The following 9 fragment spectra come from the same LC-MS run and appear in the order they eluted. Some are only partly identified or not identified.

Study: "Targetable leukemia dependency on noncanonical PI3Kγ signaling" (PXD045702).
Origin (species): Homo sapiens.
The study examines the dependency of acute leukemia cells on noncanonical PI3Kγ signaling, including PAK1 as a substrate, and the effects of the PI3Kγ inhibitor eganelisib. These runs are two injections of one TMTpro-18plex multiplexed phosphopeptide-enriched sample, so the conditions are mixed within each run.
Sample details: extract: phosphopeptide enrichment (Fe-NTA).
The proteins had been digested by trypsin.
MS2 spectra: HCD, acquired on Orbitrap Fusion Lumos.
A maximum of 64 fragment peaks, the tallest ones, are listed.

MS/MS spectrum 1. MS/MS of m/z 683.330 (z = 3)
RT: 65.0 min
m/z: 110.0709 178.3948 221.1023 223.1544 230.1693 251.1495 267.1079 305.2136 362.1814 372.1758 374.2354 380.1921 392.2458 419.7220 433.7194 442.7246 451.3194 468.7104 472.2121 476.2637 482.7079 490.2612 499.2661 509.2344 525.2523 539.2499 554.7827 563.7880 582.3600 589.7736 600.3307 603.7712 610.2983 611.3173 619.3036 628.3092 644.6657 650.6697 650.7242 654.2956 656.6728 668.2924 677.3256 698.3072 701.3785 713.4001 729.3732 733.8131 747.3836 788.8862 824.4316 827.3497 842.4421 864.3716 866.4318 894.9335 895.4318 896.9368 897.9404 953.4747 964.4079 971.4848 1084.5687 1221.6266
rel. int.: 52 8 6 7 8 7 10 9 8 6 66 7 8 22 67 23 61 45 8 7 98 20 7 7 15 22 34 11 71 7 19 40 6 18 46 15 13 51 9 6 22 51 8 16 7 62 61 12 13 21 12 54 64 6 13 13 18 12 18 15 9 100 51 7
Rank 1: [TMTpro]-S[Phospho]PEEHLEEMMK[TMTpro], 0.99
What each peak is: immonium H (110.07), internal HL-CO (223.15), internal HL (251.15), internal EH (267.11), whole tag (305.21), internal EHL-H2O (362.18), internal LEE (372.18), internal EHL (380.19), b5-H3PO4²⁺ (433.72), y1 (451.32), b1 (472.21), b5²⁺ (482.71), b6-H3PO4²⁺ (490.26), internal EEHL (509.23), b6²⁺ (539.25), b7-H3PO4²⁺ (554.78), y2 (582.36), b3-H3PO4 (600.33), b7²⁺ (603.77), y7²⁺ (611.32), b8-H3PO4²⁺ (619.30), prec-H3PO4³⁺ (650.67), b8²⁺ (668.29), prec-H2O³⁺ (677.33), b3 (698.31), y3 (713.40), b4-H3PO4 (729.37), b9²⁺ (733.81), y10²⁺ (788.89), y4-H2O (824.43), b4 (827.35), y4 (842.44), b5-H3PO4 (866.43), y5-H2O (953.47), b5 (964.41), y5 (971.48), y6 (1084.57), y7 (1221.63)

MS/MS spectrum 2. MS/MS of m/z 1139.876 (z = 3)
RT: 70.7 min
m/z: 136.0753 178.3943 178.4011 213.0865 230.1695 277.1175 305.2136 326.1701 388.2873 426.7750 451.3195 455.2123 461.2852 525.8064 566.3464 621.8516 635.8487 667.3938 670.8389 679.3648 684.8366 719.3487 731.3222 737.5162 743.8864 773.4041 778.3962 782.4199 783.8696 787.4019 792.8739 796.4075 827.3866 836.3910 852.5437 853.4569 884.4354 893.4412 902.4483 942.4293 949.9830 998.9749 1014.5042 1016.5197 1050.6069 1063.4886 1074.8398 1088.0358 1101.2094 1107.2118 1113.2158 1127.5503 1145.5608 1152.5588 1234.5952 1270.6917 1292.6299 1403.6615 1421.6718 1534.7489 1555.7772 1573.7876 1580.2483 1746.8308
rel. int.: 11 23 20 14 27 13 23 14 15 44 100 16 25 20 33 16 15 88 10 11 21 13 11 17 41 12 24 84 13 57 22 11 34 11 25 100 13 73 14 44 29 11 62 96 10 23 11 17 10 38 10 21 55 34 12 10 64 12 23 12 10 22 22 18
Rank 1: [TMTpro]-K[TMTpro]DS[Phospho]EGYSESPDLEFEYADTDK[TMTpro], 0.99
What each peak is: immonium Y (136.08), internal PD (213.09), internal EF (277.12), whole tag (305.21), internal PDL (326.17), b2²⁺ (426.78), y1 (451.32), internal PDLE (455.21), b3-H3PO4²⁺ (461.29), b4-H3PO4²⁺ (525.81), y2 (566.35), b6-H3PO4²⁺ (635.85), y3 (667.39), b7-H3PO4²⁺ (679.36), b6²⁺ (684.84), b7-H2O²⁺ (719.35), internal PDLEFE (731.32), b1 (737.52), b8-H3PO4²⁺ (743.89), y4 (782.42), b8-H2O²⁺ (783.87), b9-H3PO4²⁺ (787.40), b8²⁺ (792.87), b9-H2O²⁺ (827.39), b9²⁺ (836.39), b2 (852.54), y5 (853.46), b11-H3PO4²⁺ (893.44), b11²⁺ (942.43), b12-H3PO4²⁺ (949.98), b12²⁺ (998.97), b13-H3PO4²⁺ (1014.50), y6 (1016.52), b4-H3PO4 (1050.61), b13²⁺ (1063.49), b14-H3PO4²⁺ (1088.04), prec-H3PO4³⁺ (1107.21), y7-H2O (1127.55), y7 (1145.56), b15-H3PO4²⁺ (1152.56), b6-H3PO4 (1270.69), y8 (1292.63), y9-H2O (1403.66), y9 (1421.67), y10 (1534.75), b9-H3PO4 (1573.79), y12 (1746.83)

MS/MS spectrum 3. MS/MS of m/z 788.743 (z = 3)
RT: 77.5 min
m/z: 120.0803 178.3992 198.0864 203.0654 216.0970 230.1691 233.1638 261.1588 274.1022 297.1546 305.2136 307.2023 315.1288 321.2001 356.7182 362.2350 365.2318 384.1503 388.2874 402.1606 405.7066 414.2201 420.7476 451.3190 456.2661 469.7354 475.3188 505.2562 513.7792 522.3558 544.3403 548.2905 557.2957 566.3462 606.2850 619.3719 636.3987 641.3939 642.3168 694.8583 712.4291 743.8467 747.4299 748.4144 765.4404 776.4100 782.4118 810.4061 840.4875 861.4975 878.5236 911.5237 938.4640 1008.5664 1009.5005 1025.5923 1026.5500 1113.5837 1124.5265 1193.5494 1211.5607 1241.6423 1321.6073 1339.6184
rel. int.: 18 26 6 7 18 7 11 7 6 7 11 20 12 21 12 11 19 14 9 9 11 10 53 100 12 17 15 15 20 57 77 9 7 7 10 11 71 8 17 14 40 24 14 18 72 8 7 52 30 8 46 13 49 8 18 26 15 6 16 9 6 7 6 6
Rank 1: [TMTpro]-GLS[Phospho]PAQADSQFLENAK[TMTpro], 0.99
What each peak is: immonium F (120.08), internal SQ-H2O (198.09), internal DS (203.07), internal SQ (216.10), internal FL-CO (233.16), internal FL (261.16), internal ADS (274.10), internal PAQ (297.15), whole tag (305.21), internal QAD (315.13), b1 (362.24), internal QADS (402.16), y1 (451.32), b2 (475.32), y2 (522.36), b3-H3PO4 (544.34), y3-NH3 (619.37), y3 (636.40), b4-H3PO4 (641.39), b3 (642.32), b5-H3PO4 (712.43), y4-H2O (747.43), y4-NH3 (748.41), y4 (765.44), a5 (782.41), b5 (810.41), b6-H3PO4 (840.49), y5-NH3 (861.50), y5 (878.52), b7-H3PO4 (911.52), b6 (938.46), y6-NH3 (1008.57), b7 (1009.50), y6 (1025.59), b8-H3PO4 (1026.55), b9-H3PO4 (1113.58), b8 (1124.53), b9-H2O (1193.55), b9 (1211.56), b10-H3PO4 (1241.64), b10-H2O (1321.61), b10 (1339.62)

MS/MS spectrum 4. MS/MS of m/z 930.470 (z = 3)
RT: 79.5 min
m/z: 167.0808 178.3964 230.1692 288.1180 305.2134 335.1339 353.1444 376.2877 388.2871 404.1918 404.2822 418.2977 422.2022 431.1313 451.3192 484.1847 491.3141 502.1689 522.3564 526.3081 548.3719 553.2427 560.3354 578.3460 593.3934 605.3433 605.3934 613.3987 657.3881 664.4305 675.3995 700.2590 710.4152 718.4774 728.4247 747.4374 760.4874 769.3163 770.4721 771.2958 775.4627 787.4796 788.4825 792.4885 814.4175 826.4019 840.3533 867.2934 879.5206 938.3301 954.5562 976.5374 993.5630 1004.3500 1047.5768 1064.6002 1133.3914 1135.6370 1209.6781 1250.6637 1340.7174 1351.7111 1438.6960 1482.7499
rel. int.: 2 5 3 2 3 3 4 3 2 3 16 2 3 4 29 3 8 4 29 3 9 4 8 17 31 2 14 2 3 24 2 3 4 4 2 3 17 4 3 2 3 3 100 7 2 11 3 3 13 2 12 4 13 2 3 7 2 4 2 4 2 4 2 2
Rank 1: [TMTpro]-VSSPLPS[Phospho]PSAMTDAANSQAAAK[TMTpro], 0.98
What each peak is: internal TDA (288.12), whole tag (305.21), a1 (376.29), b1 (404.28), y1 (451.32), b2 (491.31), y2 (522.36), b3-H2O (560.34), b3 (578.35), y3 (593.39), b4-H2O (657.39), y4 (664.43), b4 (675.40), a5 (760.49), b5-H2O (770.47), y5-NH3 (775.46), b5 (788.48), y5 (792.49), y6 (879.52), b7-H3PO4 (954.56), y7-NH3 (976.54), y7 (993.56), y8-NH3 (1047.58), y8 (1064.60), y9 (1135.64), b10-H3PO4 (1209.68), y10 (1250.66), b11-H3PO4 (1340.72), y11 (1351.71), b11 (1438.70), y12 (1482.75)

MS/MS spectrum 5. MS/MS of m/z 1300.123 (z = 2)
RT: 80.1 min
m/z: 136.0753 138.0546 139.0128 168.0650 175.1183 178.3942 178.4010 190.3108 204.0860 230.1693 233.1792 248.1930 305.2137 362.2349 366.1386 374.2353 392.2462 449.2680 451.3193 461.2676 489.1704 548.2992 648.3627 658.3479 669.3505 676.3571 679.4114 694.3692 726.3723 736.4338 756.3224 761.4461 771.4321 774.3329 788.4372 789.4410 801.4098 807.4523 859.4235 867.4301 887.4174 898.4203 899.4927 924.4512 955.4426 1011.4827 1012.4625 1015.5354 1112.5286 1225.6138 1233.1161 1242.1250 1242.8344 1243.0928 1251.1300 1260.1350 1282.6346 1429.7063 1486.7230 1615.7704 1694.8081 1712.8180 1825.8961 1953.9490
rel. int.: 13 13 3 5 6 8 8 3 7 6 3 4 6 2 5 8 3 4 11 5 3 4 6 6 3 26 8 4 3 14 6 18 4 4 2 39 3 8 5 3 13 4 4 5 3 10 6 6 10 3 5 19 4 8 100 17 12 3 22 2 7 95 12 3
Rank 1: [TMTpro]-SS[Phospho]SQIPEGFGLTSGGSNYSLAR, 0.75; alternatively [TMTpro]-S[Phospho]SSQIPEGFGLTSGGSNYSLAR, 0.20
The peaks do not settle the modification site.
What each peak is, taking the likeliest candidate: immonium Y (136.08), y1 (175.12), whole tag (305.21), b1 (392.25), b2-H3PO4 (461.27), b3-H3PO4 (548.30), b4-H3PO4 (676.36), b4-H2O (756.32), b4 (774.33), b5-H3PO4 (789.44), a5 (859.42), y8 (867.43), b5 (887.42), y9 (924.45), y10 (1011.48), b7-H3PO4 (1015.54), y11 (1112.53), y12 (1225.61), prec-H3PO4²⁺ (1251.13), y13 (1282.63), y14 (1429.71), y15 (1486.72), y16 (1615.77), y17-H2O (1694.81), y17 (1712.82), y18 (1825.90), y19 (1953.95)

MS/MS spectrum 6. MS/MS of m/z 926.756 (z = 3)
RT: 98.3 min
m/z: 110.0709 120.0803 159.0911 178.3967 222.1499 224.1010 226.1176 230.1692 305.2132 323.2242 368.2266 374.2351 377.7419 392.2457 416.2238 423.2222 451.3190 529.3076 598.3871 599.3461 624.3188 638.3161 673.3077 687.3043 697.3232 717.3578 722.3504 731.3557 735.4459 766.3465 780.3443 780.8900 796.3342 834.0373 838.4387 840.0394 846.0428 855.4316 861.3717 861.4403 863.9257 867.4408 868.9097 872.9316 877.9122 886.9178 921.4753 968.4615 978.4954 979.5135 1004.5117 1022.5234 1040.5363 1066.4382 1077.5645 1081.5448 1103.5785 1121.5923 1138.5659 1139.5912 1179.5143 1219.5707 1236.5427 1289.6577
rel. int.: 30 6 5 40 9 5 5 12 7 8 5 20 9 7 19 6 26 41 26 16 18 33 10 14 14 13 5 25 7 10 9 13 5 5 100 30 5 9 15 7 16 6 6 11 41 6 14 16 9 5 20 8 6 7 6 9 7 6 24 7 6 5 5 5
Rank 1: [TMTpro]-SFS[Phospho]TGSDLGHWVTT[Phospho]PPDIPGSR, 0.40; alternatively [TMTpro]-SFSTGS[Phospho]DLGHWVTT[Phospho]PPDIPGSR, 0.20; alternatively [TMTpro]-S[Phospho]FSTGSDLGHWVTT[Phospho]PPDIPGSR, 0.20; alternatively [TMTpro]-SFST[Phospho]GSDLGHWVTT[Phospho]PPDIPGSR, 0.10
The peaks do not settle the modification site.
What each peak is, taking the likeliest candidate: immonium H (110.07), immonium F (120.08), immonium W (159.09), whole tag (305.21), b1 (392.25), y4 (416.22), internal PPDI (423.22), y5 (529.31), b10-H3PO4²⁺ (638.32), b10²⁺ (687.30), b11-H3PO4²⁺ (731.36), b11²⁺ (780.34), b12-H3PO4²⁺ (780.89), y21³⁺ (796.33), y8 (838.44), y9-H3PO4 (921.48), b7-H3PO4 (968.46), y10-H3PO4 (1022.52), b7 (1066.44), b8-H3PO4 (1081.54), y11-H3PO4 (1121.59), b9-H3PO4 (1138.57), b8 (1179.51), y11 (1219.57), b9 (1236.54)

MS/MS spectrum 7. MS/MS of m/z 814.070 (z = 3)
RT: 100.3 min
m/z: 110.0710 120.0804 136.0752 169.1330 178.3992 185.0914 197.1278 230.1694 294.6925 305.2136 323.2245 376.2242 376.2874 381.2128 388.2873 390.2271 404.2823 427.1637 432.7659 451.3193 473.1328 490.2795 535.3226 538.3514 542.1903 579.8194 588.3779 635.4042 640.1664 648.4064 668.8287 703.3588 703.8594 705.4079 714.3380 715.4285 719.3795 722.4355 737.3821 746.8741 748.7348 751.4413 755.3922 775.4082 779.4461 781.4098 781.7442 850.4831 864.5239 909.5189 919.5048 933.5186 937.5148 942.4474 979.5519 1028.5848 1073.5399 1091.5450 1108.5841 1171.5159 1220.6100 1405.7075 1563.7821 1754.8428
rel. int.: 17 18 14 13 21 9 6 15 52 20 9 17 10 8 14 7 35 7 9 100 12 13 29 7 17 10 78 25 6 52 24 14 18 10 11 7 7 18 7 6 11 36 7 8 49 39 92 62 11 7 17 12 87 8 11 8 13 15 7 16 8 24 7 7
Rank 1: [TMTpro]-VMLMASPS[Phospho]MEDLYHK[TMTpro], 0.99
What each peak is: immonium H (110.07), immonium Y (136.08), internal SP (185.09), y2²⁺ (294.69), whole tag (305.21), y3²⁺ (376.22), a1 (376.29), b1 (404.28), y4²⁺ (432.77), y1 (451.32), y5²⁺ (490.28), b2 (535.32), y2 (588.38), internal PS[Phospho]MED (640.17), b3 (648.41), y9-H3PO4²⁺ (703.36), y9-H3PO4²⁺ 13C (703.86), y10-H3PO4²⁺ (746.87), y3 (751.44), b4 (779.45), prec-H3PO4³⁺ (781.41), prec-H3PO4³⁺ 13C (781.74), b5 (850.48), y4 (864.52), a6 (909.52), b6-H2O (919.50), b6 (937.51), y5 (979.55), y6 (1108.58), y9-H3PO4 (1405.71), y11-H3PO4 (1563.78), b13-H3PO4 (1754.84)

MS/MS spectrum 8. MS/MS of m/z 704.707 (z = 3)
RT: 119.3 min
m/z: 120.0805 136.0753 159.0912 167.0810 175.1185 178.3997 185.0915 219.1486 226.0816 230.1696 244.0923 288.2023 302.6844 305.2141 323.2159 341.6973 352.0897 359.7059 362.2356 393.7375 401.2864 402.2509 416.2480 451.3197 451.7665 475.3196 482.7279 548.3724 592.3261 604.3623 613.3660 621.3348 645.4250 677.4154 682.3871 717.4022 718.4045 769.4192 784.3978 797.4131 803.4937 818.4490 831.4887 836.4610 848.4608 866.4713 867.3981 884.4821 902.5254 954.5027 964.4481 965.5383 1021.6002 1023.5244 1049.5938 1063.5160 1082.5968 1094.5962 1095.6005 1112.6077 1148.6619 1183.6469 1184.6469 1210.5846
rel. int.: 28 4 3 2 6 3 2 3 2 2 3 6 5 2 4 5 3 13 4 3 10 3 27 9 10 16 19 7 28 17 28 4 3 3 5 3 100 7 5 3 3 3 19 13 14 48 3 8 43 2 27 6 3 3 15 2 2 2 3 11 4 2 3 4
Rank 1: [TMTpro]-GIENLAFVPSS[Phospho]PDILR, 0.98
What each peak is: immonium F (120.08), internal PS-H2O (167.08), y1 (175.12), internal PS (185.09), internal EN-H2O (226.08), internal EN (244.09), y2 (288.20), whole tag (305.21), y6-H3PO4²⁺ (341.70), internal PSS[Phospho] (352.09), b1 (362.24), y3 (401.29), b2 (475.32), y8²⁺ (482.73), y11-H3PO4²⁺ (592.33), b3 (604.36), y5 (613.37), y6-H3PO4 (682.39), b4 (718.40), y7-H3PO4 (769.42), a5 (803.49), b5 (831.49), y8-H3PO4 (866.47), y7 (867.40), b6 (902.53), y8 (964.45), y9-H3PO4 (965.54), a7 (1021.60), b7 (1049.59), y9 (1063.52), y10-H3PO4 (1112.61), b8 (1148.66), y11-H3PO4 (1183.65), y11-H3PO4 13C (1184.65), y10 (1210.58)

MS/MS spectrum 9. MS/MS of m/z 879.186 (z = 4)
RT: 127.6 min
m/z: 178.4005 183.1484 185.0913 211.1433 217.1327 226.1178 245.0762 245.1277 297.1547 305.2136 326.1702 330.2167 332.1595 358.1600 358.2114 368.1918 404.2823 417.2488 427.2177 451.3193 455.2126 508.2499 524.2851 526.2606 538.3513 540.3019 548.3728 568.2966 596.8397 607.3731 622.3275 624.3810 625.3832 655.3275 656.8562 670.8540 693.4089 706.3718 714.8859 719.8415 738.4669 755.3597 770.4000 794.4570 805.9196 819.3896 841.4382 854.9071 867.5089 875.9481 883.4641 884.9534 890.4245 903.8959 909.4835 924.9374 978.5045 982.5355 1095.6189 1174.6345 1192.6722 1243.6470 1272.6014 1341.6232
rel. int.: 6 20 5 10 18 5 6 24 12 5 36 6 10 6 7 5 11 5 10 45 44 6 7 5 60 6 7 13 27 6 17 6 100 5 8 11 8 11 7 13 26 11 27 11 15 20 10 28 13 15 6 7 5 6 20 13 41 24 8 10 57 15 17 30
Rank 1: [TMTpro]-VSTTTDS[Phospho]PVS[Phospho]PAQAASPFIPLDELSSK[TMTpro], 0.99
What each peak is: internal IP-CO (183.15), internal SP (185.09), internal IP (211.14), internal PF-CO (217.13), internal DE (245.08), internal PF (245.13), internal PAQ (297.15), whole tag (305.21), internal PLD (326.17), internal SPF (332.16), internal LDE (358.16), internal PFI (358.21), internal PAQA (368.19), b1 (404.28), y1 (451.32), internal PLDE (455.21), internal PAQAAS (526.26), y2 (538.35), internal PLDEL (568.30), y8²⁺ (596.84), y3-H2O (607.37), y3 (625.38), internal PLDELS (655.33), b4 (693.41), y4 (738.47), b5 (794.46), y5 (867.51), b6 (909.48), b7-H3PO4 (978.50), y6 (982.54), y7 (1095.62), b9-H3PO4 (1174.63), y8 (1192.67), b9 (1272.60), b10-H3PO4 (1341.62)